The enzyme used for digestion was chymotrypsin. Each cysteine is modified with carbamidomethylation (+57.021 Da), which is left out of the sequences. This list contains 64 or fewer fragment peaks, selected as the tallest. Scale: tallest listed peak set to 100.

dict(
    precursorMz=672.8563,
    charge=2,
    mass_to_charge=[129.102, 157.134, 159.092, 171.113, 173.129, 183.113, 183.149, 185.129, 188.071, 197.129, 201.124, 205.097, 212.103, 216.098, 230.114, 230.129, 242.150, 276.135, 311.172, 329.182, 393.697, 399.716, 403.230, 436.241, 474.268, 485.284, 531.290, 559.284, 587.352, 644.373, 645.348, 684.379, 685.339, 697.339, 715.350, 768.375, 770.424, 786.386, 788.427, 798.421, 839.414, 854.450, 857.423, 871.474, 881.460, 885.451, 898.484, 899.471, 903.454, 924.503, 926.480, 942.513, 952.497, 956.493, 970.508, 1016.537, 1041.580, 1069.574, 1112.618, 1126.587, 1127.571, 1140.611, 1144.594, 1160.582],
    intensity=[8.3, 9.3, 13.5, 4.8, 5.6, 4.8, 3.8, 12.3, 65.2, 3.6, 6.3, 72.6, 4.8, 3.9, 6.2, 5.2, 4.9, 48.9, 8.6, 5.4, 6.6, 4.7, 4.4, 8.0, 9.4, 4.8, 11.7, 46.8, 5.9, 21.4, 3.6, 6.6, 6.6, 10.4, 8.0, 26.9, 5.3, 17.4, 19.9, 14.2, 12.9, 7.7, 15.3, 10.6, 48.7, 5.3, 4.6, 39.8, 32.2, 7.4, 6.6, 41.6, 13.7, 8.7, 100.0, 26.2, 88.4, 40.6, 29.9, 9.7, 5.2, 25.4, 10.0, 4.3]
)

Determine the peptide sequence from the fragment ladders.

A neutral mass of 1343.698 Da follows from the precursor at m/z 672.8563 with charge 2+.

y ions, from the C-terminus, starting at water plus a proton (19.018):
y1 205.097: +186.079 = W
y2 276.135: +71.038 = A
y? 1016.537: +740.402 = unidentified residues
y? 1160.582: +144.045 = a gap, perhaps G + S
From the final y ion to the whole peptide (MH+): 184.12 = a gap, perhaps A + L/I

b ions in order from the N-terminus, measured from a proton (1.007):
b2 185.129: +184.122 = a gap, perhaps A + L/I
b3 242.150: +57.021 = G
b4 329.182: +87.032 = S
b5 485.284: +156.102 = R
b? 684.379: +199.095 = a gap, perhaps A + Q
b? 798.421: +114.042 = N
b? 899.471: +101.050 = T
b? 970.508: +71.037 = A
b? 1069.574: +99.066 = V
b? 1140.611: +71.037 = A
Subtract the last b ion from the whole peptide (MH+, less water): 186.08 = W

Reading, N- to C-terminus: <184.122>GSR<199.095>NTAVAW (unresolved stretches are given as masses).

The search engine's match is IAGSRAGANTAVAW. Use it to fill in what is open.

IA accounts for the 184.122 gap (calc. 184.121).
AGA accounts for the 199.095 gap (calc. 199.096).
The whole peptide comes to 1343.695 Da, against 1343.698 measured.

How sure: almost certain
Explained peaks:
205.097	y1
276.135	y2
1016.537	y10
1160.582	y12
185.129	b2
242.150	b3
329.182	b4
485.284	b5
684.379	b8
798.421	b9
399.716	b9++
899.471	b10
970.508	b11
1069.574	b12
1140.611	b13
311.172	b4-H2O
881.460	b10-H2O
952.497	b11-H2O
157.134	a2
770.424	a9
871.474	a10
942.513	a11
1041.580	a12
1112.618	a13
171.113	internal AV
216.098	internal NT
159.092	Imm-W